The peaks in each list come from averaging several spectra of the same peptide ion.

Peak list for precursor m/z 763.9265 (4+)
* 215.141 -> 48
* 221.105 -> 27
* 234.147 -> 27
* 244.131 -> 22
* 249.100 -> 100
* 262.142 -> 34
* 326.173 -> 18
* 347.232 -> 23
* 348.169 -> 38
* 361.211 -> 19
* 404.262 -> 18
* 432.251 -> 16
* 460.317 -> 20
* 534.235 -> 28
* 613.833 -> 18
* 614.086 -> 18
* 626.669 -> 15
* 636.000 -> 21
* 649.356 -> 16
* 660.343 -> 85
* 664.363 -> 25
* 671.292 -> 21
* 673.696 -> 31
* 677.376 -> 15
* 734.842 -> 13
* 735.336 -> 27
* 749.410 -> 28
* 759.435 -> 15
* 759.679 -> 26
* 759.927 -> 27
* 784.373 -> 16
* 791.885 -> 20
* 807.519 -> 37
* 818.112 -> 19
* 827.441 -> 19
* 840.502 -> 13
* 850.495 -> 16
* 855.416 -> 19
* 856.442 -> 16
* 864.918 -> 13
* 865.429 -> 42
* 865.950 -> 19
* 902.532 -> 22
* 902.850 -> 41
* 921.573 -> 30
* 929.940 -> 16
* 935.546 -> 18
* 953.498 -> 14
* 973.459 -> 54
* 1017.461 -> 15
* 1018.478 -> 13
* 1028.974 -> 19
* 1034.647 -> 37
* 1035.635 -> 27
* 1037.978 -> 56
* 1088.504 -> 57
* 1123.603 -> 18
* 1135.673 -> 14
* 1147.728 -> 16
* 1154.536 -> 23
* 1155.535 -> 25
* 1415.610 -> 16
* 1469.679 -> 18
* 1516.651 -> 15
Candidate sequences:
* Q[Gln->pyro-Glu]HVADHLAKLEKWQTHLINPHIILSK (prob. 99%)
Mods: cyclisation to pyroglutamate on Q1
Elemental formula: C141H222N40O36
Share of listed intensity explained: 46%
Bonds covered: 15 of 25
Residues the ladder does not order: Q1-H2, A4-D5, K9-K12, W13-H16, P20-H21, S25-K26
Marked peaks: a2 (221.105), y2 (234.147), b2 (249.100), y3 (347.232), b3 (348.169), y7++ (404.262), y4 (460.317), b5 (534.235), b16+++ (636.000), b6 (671.292), b17+++ (673.696), b12++ (677.376), b19+++ (749.410), precursor-H2O++++ (759.435), precursor-NH3++++ (759.679), precursor-NH3++++ isotope (759.927), b7 (784.373), y7 (807.519), b21+++ (827.441), y21+++ (840.502), y14++ (850.495), b8 (855.416), y23+++ (902.532), y8 (921.573), y24+++ (935.546), b16++ (953.498), y9 (1034.647), y9 isotope (1035.635), b19++ (1123.603), y10 (1147.728)

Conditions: The sample derives from Escherichia coli. Peptides were fragmented with HCD.